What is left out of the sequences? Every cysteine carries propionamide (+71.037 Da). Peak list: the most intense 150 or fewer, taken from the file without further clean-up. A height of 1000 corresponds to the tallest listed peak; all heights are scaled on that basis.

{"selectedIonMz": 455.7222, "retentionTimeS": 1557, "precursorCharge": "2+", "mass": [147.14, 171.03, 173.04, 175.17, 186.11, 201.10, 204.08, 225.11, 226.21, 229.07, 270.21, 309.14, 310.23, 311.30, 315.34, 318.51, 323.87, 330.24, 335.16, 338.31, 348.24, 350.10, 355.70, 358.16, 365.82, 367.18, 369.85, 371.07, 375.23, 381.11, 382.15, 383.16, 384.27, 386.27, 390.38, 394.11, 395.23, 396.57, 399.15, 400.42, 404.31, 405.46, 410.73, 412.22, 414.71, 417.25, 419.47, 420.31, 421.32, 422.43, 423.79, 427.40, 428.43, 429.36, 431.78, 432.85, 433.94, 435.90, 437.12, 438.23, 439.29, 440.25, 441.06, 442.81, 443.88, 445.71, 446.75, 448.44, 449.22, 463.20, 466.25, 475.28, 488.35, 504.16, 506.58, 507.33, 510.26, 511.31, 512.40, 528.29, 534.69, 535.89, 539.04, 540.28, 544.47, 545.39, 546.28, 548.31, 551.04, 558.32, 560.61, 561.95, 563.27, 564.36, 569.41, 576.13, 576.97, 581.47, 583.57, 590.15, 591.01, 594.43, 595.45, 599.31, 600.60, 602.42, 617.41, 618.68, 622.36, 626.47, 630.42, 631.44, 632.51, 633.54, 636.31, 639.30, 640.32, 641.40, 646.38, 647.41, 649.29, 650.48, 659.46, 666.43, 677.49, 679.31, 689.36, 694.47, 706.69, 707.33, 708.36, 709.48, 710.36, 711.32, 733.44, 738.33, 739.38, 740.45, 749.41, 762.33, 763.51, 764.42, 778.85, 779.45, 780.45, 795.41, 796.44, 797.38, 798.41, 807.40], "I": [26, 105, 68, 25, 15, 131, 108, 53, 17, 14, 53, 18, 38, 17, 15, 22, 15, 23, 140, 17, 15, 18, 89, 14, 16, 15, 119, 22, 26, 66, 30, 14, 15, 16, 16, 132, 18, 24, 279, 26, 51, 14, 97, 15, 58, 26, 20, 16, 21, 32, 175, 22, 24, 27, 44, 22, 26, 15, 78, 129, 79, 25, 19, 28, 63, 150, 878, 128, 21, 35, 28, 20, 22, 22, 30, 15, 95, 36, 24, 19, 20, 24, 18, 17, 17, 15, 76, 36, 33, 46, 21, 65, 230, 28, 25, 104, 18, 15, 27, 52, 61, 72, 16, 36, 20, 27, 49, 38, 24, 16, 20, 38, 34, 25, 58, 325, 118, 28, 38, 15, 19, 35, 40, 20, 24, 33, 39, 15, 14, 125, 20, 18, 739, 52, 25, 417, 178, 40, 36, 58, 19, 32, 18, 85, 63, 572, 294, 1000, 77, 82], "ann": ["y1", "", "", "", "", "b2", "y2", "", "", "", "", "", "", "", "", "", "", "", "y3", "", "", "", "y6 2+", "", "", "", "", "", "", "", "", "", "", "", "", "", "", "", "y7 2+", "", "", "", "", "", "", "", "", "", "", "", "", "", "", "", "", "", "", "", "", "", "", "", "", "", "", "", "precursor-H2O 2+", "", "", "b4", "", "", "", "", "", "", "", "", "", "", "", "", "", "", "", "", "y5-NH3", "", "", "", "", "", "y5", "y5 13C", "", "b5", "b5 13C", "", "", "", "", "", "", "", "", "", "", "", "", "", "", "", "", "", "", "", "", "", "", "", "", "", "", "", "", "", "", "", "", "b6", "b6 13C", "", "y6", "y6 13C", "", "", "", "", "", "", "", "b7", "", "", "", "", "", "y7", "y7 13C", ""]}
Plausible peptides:
1. ISM[Oxidation]DIMGK	0.99
Modified residues: oxidation on M3 | Formula: C37H67N9O13S2 | Monoisotopic mass: 909.4300 Da | Precursor error: -0.1 ppm | Explained intensity: 39% | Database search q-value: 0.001 | Order not shown by the fragments: none

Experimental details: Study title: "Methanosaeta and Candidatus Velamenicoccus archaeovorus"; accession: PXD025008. Recorded for this sample: run type: fraction series; organism: Methanosaeta and Candidatus Velamenicoccus archaeovorus (enrichment culture); material: cells; medium: methanogenic medium with limonene as carbon source; extract: 10 000 S pellet (10kS cells); fraction: gel slice 10. Digest: trypsin. The fragmentation method was CID, and the measurements were made on LTQ Orbitrap Velos. MS2 resolution: low (0.5 m/z tolerance).